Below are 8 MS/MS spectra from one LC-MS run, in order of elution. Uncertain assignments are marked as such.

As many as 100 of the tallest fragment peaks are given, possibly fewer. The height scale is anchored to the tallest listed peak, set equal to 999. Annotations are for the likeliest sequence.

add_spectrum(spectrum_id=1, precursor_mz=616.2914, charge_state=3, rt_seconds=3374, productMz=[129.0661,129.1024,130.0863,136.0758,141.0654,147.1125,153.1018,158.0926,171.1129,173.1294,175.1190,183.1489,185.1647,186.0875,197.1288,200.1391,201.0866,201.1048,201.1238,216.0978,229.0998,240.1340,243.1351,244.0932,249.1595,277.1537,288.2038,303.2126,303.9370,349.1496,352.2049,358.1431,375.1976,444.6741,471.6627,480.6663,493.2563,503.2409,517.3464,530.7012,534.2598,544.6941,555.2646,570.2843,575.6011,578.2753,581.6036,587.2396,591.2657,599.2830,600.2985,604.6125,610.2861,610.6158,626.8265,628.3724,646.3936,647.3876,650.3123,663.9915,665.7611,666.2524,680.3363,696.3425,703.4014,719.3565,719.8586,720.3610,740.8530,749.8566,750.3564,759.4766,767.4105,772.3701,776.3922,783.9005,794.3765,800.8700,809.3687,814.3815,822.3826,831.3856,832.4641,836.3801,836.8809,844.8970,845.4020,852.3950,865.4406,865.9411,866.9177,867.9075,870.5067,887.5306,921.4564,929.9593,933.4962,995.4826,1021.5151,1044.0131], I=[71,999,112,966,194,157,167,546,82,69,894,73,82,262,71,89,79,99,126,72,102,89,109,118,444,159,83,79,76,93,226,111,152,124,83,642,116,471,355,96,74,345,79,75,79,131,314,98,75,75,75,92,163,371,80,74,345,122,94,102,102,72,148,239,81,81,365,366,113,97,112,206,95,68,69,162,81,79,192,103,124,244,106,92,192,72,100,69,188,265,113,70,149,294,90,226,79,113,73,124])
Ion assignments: 136.0758 [imm. Y], 158.0926 [a2+], 175.1190 [y1+], 186.0875 [b2+], 200.1391 [y3-NH3++], 303.2126 [y2+], 349.1496 [b3+], 517.3464 [y4+], 578.2753 [y14+++], 610.2861 [prec-H2O+++], 610.6158 [prec-NH3+++], 628.3724 [y5-H2O+], 646.3936 [y5+], 740.8530 [y12-H2O++], 749.8566 [y12++], 750.3564 [y12++ iso1], 759.4766 [y6+], 822.3826 [y13-H2O++], 831.3856 [y13++], 836.8809 [b14++], 866.9177 [y14++], 870.5067 [y7-NH3+], 887.5306 [y7+]
Match: NAYEESLDQLETLKR with a potassium ion in place of a proton (+37.956 Da) (unlocalised)
ID confidence: 90%

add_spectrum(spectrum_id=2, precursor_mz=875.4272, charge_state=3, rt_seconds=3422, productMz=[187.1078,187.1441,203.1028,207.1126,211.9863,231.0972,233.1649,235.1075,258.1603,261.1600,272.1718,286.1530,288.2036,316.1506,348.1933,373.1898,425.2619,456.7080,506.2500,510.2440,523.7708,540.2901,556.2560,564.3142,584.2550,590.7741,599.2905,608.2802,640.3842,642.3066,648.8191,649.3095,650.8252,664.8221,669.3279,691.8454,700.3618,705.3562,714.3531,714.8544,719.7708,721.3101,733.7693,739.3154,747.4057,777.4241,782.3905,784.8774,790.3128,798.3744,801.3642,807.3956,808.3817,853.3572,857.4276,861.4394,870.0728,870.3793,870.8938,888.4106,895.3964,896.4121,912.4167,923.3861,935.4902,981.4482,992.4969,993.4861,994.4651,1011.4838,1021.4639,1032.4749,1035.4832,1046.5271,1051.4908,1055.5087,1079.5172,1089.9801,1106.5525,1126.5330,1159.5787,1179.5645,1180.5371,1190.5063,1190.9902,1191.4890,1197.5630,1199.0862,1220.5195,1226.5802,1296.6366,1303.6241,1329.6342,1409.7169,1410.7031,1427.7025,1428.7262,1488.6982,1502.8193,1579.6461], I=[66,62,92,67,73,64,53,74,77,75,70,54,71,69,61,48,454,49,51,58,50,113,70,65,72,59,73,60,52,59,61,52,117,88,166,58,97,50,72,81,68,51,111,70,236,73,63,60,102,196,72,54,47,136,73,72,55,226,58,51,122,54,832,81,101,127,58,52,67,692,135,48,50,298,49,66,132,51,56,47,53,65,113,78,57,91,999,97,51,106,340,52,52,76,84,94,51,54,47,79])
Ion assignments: 207.1126 [int(SF-CO)], 233.1649 [int(FL-CO)], 235.1075 [int(SF)], 258.1603 [int(VW-CO)], 261.1600 [int(FL)], 286.1530 [int(VW)], 288.2036 [y2+], 348.1933 [int(SFL)], 373.1898 [b3+], 425.2619 [y3+], 456.7080 [y7++], 506.2500 [y8++], 510.2440 [b4+], 540.2901 [y4+], 590.7741 [y9-NH3++], 599.2905 [y9++], 608.2802 [b10++], 648.8191 [y10++], 664.8221 [b11++], 669.3279 [y5+], 705.3562 [y11++], 714.3531 [b12++], 714.8544 [b12++ iso1], 721.3101 [b6-H2O+], 739.3154 [b6+], 798.3744 [y6+], 807.3956 [b13++], 853.3572 [b7+], 895.3964 [y7-NH3+], 912.4167 [y7+], 981.4482 [b8+], 993.4861 [y8-H2O+], 994.4651 [y8-NH3+], 1011.4838 [y8+], 1126.5330 [y18++], 1179.5645 [y9-H2O+], 1180.5371 [y9-NH3+], 1197.5630 [y9+], 1296.6366 [y10+], 1409.7169 [y11+], 1427.7025 [b12+]
Match: GIW[Oxidation]HNDNKSFLVWVNEEDHLR
ID confidence: 60%
Could also be: other, probability 40%

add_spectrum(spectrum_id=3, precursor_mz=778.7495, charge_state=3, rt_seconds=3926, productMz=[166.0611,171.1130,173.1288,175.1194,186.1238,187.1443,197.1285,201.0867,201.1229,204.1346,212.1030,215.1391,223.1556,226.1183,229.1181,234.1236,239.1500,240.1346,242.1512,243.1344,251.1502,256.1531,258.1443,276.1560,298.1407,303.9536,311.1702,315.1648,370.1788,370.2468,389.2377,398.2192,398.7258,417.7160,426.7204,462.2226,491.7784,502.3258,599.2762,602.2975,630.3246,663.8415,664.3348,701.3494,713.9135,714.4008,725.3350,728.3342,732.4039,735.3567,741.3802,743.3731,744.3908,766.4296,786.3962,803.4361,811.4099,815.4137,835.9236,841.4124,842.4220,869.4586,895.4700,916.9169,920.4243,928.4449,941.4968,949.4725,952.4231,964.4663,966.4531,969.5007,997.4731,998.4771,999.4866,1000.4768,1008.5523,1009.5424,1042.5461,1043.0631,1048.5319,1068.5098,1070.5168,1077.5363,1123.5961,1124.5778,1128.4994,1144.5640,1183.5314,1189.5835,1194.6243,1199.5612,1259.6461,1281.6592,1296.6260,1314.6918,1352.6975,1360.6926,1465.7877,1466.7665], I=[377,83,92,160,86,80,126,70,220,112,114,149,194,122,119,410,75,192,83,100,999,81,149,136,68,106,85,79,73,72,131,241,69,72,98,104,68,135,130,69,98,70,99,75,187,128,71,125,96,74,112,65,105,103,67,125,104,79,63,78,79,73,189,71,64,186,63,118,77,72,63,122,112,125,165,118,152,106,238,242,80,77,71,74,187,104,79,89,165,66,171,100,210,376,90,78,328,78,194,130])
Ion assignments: 223.1556 [a2+], 251.1502 [b2+], 258.1443 [y2-H2O+], 276.1560 [y2+], 370.2468 [int(K[Carbamidomethyl]LA)], 389.2377 [y3+], 398.2192 [b3+], 426.7204 [b8-NH3++], 491.7784 [b9++], 502.3258 [y4+], 663.8415 [b13++], 766.4296 [y6+], 869.4586 [b8+], 895.4700 [y7+], 1008.5523 [y8+], 1042.5461 [y19++], 1123.5961 [y9+], 1194.6243 [y10+], 1281.6592 [y11+], 1352.6975 [y12+], 1465.7877 [y13+]
Match: IHFGATGK[Carbamidomethyl]LASADIETYLLEK
ID confidence: 60%
Could also be: other, probability 40%

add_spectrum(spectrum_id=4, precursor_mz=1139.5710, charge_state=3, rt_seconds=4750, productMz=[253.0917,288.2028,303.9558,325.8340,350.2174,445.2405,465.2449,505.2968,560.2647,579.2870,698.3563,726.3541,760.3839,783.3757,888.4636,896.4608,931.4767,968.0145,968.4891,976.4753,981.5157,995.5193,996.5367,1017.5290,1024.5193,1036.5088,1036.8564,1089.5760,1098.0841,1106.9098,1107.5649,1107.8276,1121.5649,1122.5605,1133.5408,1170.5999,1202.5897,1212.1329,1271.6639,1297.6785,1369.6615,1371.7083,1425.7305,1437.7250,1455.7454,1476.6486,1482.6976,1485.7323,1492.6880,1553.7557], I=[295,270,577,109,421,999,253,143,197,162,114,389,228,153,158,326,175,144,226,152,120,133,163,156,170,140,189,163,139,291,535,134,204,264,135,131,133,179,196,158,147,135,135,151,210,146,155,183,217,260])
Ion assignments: 253.0917 [int(HD)], 350.2174 [b3+], 445.2405 [y5+], 465.2449 [b4+], 560.2647 [y6+], 579.2870 [b5+], 698.3563 [a6+], 726.3541 [b6+], 760.3839 [y8+], 783.3757 [b7+], 888.4636 [y9+], 896.4608 [b8+], 995.5193 [b9+], 1024.5193 [b19++], 1098.0841 [y22-H3PO4++], 1106.9098 [prec-H3PO4+++], 1170.5999 [y12-H3PO4+], 1202.5897 [y23-H2O++], 1212.1329 [y24-H3PO4++], 1271.6639 [y13-H3PO4+], 1425.7305 [b13+], 1437.7250 [b27-H3PO4++], 1482.6976 [y14+], 1553.7557 [y15+]
Match: VIHDNFGIVEGLMTTVHAITAT[Phospho]QKTVDGPSGK
ID confidence: 75%
Could also be: VIHDNFGIVEGLMTTVHAIT[Phospho]ATQKTVDGPSGK, probability 20%

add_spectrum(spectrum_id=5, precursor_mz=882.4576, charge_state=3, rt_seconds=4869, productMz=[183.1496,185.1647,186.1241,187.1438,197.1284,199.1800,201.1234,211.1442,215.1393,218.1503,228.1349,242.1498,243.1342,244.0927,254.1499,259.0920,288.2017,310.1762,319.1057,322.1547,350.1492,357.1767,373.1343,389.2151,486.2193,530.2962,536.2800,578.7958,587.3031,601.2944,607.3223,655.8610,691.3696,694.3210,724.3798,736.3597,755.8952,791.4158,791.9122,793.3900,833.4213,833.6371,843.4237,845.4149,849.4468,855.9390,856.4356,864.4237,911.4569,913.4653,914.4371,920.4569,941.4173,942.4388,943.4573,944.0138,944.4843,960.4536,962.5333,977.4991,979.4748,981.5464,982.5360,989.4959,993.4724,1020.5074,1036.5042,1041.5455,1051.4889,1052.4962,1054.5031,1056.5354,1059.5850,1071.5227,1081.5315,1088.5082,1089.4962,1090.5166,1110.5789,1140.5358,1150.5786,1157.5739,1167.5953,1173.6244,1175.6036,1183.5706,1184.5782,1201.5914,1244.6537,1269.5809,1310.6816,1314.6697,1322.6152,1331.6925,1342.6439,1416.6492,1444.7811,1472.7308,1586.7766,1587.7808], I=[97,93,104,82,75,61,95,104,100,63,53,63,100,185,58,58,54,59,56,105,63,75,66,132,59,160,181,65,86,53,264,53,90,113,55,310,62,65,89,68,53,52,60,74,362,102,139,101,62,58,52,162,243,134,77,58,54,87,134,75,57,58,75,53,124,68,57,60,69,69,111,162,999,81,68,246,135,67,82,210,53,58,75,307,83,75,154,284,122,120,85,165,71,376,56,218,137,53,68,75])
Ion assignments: 183.1496 [int(PL-CO)], 186.1241 [b2+], 187.1438 [int(TL-CO)], 197.1284 [int(TL-H2O)], 201.1234 [y2-NH3+], 211.1442 [int(PL)], 215.1393 [int(TL)], 218.1503 [y2+], 242.1498 [int(QI)], 243.1342 [int(LE)], 244.0927 [int(DQ)], 357.1767 [int(DQI)], 373.1343 [int(EDQ)], 389.2151 [y4+], 486.2193 [int(LEDQ)], 530.2962 [y10++], 536.2800 [y5+], 578.7958 [y11-NH3++], 601.2944 [b11++], 607.3223 [y6+], 736.3597 [y7+], 833.4213 [b16-H2O++], 845.4149 [b8+], 849.4468 [y8+], 942.4388 [b9-H2O+], 960.4536 [b9+], 962.5333 [y9+], 1059.5850 [y10+], 1088.5082 [b10+], 1157.5739 [b22++], 1173.6244 [y11+], 1183.5706 [b11-H2O+], 1184.5782 [b11-NH3+], 1201.5914 [b11+], 1244.6537 [y12+], 1314.6697 [b12+], 1331.6925 [y13+], 1444.7811 [y14+], 1472.7308 [b14+], 1586.7766 [b15+], 1587.7808 [b15+ iso1]
Match: GKMQGTLEDQIISANPLLEAFGNAK
ID confidence: 99%

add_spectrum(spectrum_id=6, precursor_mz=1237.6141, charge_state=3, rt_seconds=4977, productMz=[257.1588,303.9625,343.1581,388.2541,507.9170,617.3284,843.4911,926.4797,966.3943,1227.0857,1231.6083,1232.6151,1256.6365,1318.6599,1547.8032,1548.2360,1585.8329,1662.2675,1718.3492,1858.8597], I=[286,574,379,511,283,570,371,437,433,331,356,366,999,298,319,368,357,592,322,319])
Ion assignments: 257.1588 [y2-H2O+], 343.1581 [int(LND)], 388.2541 [y3+], 617.3284 [y5+], 843.4911 [y7+], 926.4797 [y15++], 1227.0857 [y22++], 1231.6083 [y10+], 1232.6151 [y10+ iso1], 1256.6365 [b12+]
Match: RGITNLC[Carbamidomethyl]VIGGDGSLTGADTFRSEWSDLLNDLQK selected as M+2
ID confidence: 60%
Could also be: other, probability 40%

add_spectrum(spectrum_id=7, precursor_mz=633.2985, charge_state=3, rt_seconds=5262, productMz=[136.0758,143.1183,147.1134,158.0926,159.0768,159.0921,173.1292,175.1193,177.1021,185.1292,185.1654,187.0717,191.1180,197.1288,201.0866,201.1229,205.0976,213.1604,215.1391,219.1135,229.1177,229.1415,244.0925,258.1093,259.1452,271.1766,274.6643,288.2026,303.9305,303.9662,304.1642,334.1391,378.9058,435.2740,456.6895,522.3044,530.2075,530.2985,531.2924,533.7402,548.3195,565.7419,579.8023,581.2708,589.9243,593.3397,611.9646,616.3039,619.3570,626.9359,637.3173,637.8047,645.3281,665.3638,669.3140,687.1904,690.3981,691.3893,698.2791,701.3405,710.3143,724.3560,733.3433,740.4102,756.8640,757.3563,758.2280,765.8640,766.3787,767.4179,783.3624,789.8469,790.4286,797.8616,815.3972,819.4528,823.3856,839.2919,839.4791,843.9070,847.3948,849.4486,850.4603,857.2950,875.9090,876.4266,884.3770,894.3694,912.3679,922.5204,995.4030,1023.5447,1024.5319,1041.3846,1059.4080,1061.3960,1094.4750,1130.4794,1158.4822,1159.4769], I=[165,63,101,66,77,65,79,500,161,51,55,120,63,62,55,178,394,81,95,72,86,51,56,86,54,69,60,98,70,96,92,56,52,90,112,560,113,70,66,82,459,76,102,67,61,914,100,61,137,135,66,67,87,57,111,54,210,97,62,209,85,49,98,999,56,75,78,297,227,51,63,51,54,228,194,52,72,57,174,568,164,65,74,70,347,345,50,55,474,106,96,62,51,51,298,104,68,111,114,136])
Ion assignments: 158.0926 [y1-NH3+], 159.0768 [int(AS)], 175.1193 [y1+], 177.1021 [a2+], 191.1180 [int(FA-CO)], 201.1229 [int(VE-CO)], 205.0976 [b2+], 219.1135 [int(FA)], 229.1177 [int(VE)], 258.1093 [int(EQ)], 271.1766 [y2-NH3+], 288.2026 [y2+], 304.1642 [b3+], 435.2740 [y3+], 522.3044 [y4+], 593.3397 [y5+], 611.9646 [prec-CH4SO+++], 637.3173 [y11-CH4SO++], 669.3140 [y11++], 698.2791 [b6+], 701.3405 [y12-CH4SO++], 733.3433 [y12++], 740.4102 [y6+], 765.8640 [y13-CH4SO++], 797.8616 [y13++], 815.3972 [y14-CH4SO++], 839.4791 [y7+], 843.9070 [y15-CH4SO++], 847.3948 [y14++], 875.9090 [y15++], 884.3770 [a8+], 894.3694 [b8-H2O+], 912.3679 [b8+], 922.5204 [y8-CH4SO+], 995.4030 [b9-CH4SO+], 1041.3846 [b9-H2O+], 1059.4080 [b9+], 1094.4750 [b10-CH4SO+], 1130.4794 [a10+], 1158.4822 [b10+], 1159.4769 [b10+ iso1]
Match: FGVEQDVDM[Oxidation]VFASFIR with a sodium ion in place of a proton (+21.982 Da); the site is not settled
ID confidence: 90%

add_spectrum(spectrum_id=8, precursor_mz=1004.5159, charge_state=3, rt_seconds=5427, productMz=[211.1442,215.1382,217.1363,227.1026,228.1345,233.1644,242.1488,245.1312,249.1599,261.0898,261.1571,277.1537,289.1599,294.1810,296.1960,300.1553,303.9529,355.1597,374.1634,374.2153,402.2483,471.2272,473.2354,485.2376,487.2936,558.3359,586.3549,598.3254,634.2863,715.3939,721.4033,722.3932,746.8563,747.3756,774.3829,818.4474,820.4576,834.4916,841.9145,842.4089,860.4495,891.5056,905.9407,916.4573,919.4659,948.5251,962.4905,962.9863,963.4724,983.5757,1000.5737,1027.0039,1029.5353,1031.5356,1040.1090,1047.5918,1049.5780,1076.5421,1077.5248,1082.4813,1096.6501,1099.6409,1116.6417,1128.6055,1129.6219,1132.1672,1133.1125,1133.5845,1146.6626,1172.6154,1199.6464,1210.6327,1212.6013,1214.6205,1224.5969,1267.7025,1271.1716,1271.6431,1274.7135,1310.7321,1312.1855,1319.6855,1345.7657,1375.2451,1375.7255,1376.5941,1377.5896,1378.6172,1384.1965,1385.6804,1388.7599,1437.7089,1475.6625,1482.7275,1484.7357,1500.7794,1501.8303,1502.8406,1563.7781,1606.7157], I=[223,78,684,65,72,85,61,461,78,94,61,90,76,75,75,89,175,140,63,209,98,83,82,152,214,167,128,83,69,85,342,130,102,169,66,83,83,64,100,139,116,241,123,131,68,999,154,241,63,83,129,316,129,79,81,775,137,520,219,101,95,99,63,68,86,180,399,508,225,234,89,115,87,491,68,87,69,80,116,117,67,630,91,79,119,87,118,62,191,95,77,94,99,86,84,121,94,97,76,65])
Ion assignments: 211.1442 [int(PI)], 217.1363 [a2+], 227.1026 [int(EP)], 228.1345 [int(QV)], 242.1488 [int(IQ)], 245.1312 [b2+], 249.1599 [int(IY-CO)], 261.0898 [int(ME)], 277.1537 [int(IY)], 289.1599 [y2+], 402.2483 [y3+], 471.2272 [b4+], 487.2936 [int(PIYL)], 558.3359 [y5+], 586.3549 [int(PIYLV)], 721.4033 [y6+], 747.3756 [b6+], 834.4916 [y7+], 841.9145 [y15++], 842.4089 [y15++ iso1], 860.4495 [b7+], 891.5056 [y8+], 905.9407 [y16++], 948.5251 [y9+], 962.4905 [y17++], 962.9863 [y17++ iso1], 1027.0039 [y18++], 1047.5918 [y10+], 1076.5421 [y19++], 1129.6219 [y11-NH3+], 1146.6626 [y11+], 1214.6205 [y21++], 1271.1716 [y22++], 1274.7135 [y12+], 1319.6855 [y23++], 1384.1965 [y24++]
Match: LMEPIYLVEIQC[Carbamidomethyl]PEQVVGGIYGVLNR with a sodium ion in place of a proton (+21.982 Da) (unlocalised)
ID confidence: 90%

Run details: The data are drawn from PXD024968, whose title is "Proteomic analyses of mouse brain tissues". The origin of the sample is Mus musculus. Proteins were proteolysed with trypsin. The instrument was Q Exactive HF, and the fragmentation method was HCD.